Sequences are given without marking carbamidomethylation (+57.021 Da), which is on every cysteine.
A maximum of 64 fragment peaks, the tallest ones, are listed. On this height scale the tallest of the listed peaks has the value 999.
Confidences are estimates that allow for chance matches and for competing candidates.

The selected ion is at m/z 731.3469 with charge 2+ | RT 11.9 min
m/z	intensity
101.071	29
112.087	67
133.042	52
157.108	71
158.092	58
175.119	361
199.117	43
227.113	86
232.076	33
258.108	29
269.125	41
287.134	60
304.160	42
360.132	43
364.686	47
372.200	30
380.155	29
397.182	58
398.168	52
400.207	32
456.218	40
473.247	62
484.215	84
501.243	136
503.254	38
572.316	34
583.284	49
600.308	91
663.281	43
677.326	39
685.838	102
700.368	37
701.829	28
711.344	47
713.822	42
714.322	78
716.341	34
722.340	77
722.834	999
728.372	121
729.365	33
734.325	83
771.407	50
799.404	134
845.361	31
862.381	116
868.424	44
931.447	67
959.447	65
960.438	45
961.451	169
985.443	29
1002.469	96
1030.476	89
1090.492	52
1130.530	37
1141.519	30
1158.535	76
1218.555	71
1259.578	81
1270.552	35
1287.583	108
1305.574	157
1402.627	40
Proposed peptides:
#1 RSQEVQACAQER [very high]
Elemental formula: C56H96N22O22S
Calculated mass: 1460.6790 Da
Mass error: +0.2 ppm
Share of listed intensity explained: 82%
Bonds covered: 11 of 11
Peak labels: 101.071 = immonium Q; 112.087 = immonium R-NH3; 133.042 = immonium C(cam); 157.108 = y1-H2O; 158.092 = y1-NH3; 175.119 = y1; 227.113 = b2-NH3; 232.076 = internal AC; 258.108 = internal QE; 287.134 = y2-NH3; 304.160 = y2; 360.132 = internal QAC; 364.686 = b6++; 372.200 = b3; 400.207 = b7++; 473.247 = a4; 484.215 = b4-NH3; 501.243 = b4; 503.254 = y4; 572.316 = a5; 583.284 = b5-NH3; 600.308 = b5; 663.281 = y5; 711.344 = b6-NH3; 722.340 = prec-H2O++; 722.834 = prec-NH3++; 728.372 = b6; 734.325 = y6; 771.407 = a7; 799.404 = b7; 845.361 = y7-NH3; 862.381 = y7; 931.447 = a8; 959.447 = b8; 961.451 = y8; 1030.476 = b9; 1090.492 = y9; 1130.530 = a10; 1141.519 = b10-NH3; 1158.535 = b10; 1218.555 = y10; 1259.578 = a11; 1270.552 = b11-NH3; 1287.583 = b11; 1305.574 = y11

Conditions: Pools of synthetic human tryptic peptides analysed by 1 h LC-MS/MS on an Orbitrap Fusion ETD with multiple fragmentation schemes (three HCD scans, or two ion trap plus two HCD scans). Recorded for this sample: run type: standard. Fragmentation type: HCD. Source: synthetic peptides.